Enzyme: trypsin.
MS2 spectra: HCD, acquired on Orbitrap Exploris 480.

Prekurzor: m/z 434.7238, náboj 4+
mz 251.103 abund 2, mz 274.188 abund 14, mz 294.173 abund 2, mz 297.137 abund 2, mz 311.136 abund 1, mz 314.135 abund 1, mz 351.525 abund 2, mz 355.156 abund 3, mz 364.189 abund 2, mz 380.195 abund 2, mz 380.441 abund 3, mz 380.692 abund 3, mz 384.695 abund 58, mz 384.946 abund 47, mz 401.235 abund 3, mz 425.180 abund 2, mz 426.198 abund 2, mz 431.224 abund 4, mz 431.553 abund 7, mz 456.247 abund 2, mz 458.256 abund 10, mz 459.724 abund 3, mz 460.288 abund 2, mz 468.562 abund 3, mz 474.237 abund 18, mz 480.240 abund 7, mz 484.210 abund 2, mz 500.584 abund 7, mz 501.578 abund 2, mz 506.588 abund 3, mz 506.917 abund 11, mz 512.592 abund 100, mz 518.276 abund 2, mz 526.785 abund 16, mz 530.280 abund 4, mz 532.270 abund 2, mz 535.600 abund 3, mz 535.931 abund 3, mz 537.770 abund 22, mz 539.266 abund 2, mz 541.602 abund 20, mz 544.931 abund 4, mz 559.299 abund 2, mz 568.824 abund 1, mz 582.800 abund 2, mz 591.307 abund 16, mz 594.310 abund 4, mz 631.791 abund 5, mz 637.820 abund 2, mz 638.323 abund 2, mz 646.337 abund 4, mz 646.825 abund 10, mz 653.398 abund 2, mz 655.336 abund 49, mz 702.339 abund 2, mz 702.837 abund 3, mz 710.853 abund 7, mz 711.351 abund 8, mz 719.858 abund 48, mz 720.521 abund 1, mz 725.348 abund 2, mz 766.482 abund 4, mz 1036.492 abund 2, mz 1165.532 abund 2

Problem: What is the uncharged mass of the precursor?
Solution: The m/z less the proton mass (1.00728), all multiplied by 4, is 1734.866 Da.

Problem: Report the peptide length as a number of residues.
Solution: 14 residues in total.

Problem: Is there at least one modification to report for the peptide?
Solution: None to report.

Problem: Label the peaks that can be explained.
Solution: 274.188 y(2), 532.270 y(4), 401.235 y(6) 2+, 458.256 y(7) 2+, 526.785 y(8) 2+, 351.525 y(8) 3+, 591.307 y(9) 2+, 655.336 y(10) 2+, 719.858 y(11) 2+, 480.240 y(11) 3+, 512.592 y(12) 3+, 384.695 y(12) 4+, 541.602 y(13) 3+, 518.276 y(8)-NH3 2+, 646.825 y(10)-NH3 2+, 710.853 y(11)-H2O 2+, 314.135 internal SPE, 384.946 y(12) 4+ iso1, 711.351 y(11)-H2O 2+ iso1

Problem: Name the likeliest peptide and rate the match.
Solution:
1. LSPEQEHNLREEVR - 99%